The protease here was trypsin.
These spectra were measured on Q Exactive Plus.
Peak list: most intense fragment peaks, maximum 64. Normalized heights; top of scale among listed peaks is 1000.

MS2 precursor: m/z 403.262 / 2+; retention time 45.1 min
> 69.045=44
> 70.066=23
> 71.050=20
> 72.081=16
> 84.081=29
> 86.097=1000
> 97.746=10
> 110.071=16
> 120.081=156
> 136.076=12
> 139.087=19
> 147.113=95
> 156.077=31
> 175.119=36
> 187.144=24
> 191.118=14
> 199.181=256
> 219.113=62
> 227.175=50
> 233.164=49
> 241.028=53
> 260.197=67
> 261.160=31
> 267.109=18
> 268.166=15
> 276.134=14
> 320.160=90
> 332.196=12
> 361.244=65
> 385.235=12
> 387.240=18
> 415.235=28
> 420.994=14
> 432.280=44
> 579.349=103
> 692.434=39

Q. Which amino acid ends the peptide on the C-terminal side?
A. The residue is lysine (K).

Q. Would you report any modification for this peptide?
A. No, there is none to report.

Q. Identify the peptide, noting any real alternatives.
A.
1. LLFATLK, confident

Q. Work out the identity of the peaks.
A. 147.113 y(1), 260.197 y(2), 361.244 y(3), 432.280 y(4), 579.349 y(5), 692.434 y(6), 227.175 b(2), 199.181 a(2), 191.118 int(FA-CO), 219.113 int(FA), 233.164 int(LF-CO), 261.160 int(LF), 320.160 int(FAT), 332.196 int(LFA), 84.081 imm(K-NH3), 86.097 imm(L/I), 120.081 imm(F)